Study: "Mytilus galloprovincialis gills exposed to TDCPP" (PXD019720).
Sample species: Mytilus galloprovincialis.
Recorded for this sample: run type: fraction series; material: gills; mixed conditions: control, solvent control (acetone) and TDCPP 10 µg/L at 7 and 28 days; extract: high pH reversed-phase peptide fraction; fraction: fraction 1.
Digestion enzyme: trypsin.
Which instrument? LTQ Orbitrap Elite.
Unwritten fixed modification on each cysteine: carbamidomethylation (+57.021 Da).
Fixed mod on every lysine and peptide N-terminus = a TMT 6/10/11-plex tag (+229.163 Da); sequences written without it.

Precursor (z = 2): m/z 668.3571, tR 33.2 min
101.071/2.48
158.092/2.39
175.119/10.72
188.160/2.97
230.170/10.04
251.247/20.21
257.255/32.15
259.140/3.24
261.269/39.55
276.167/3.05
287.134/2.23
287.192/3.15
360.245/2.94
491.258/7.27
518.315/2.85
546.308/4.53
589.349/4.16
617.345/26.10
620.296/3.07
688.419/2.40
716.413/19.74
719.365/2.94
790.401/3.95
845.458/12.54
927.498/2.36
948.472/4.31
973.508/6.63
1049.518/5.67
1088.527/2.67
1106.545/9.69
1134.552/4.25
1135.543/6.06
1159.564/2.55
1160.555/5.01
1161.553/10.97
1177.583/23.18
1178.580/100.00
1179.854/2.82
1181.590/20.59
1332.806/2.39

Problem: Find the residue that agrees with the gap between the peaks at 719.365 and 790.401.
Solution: Here the gap is 71.036, a match for alanine (A) with its residue mass of 71.037.

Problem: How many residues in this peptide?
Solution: 11 residues in total.

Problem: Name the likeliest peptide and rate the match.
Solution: GTGTAVEQSTR [secure]

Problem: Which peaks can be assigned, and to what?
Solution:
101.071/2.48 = Imm-Q
158.092/2.39 = y1-NH3
175.119/10.72 = y1
188.160/2.97 = ?
230.170/10.04 = tag ion
251.247/20.21 = ?
257.255/32.15 = ?
259.140/3.24 = y2-NH3
261.269/39.55 = ?
276.167/3.05 = y2
287.134/2.23 = ?
287.192/3.15 = b1
360.245/2.94 = a2
491.258/7.27 = y4
518.315/2.85 = a4
546.308/4.53 = b4
589.349/4.16 = a5
617.345/26.10 = b5
620.296/3.07 = y5
688.419/2.40 = a6
716.413/19.74 = b6
719.365/2.94 = y6
790.401/3.95 = y7
845.458/12.54 = b7
927.498/2.36 = ?
948.472/4.31 = y9
973.508/6.63 = b8
1049.518/5.67 = y10
1088.527/2.67 = ?
1106.545/9.69 = ?
1134.552/4.25 = ?
1135.543/6.06 = ?
1159.564/2.55 = ?
1160.555/5.01 = ?
1161.553/10.97 = ?
1177.583/23.18 = ?
1178.580/100.00 = ?
1179.854/2.82 = ?
1181.590/20.59 = ?
1332.806/2.39 = ?

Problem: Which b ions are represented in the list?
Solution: b1, b4, b5, b6, b7 and b8.

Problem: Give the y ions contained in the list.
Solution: y1, y2, y4, y5, y6, y7, y9 and y10.

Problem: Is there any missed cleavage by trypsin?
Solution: No site was missed.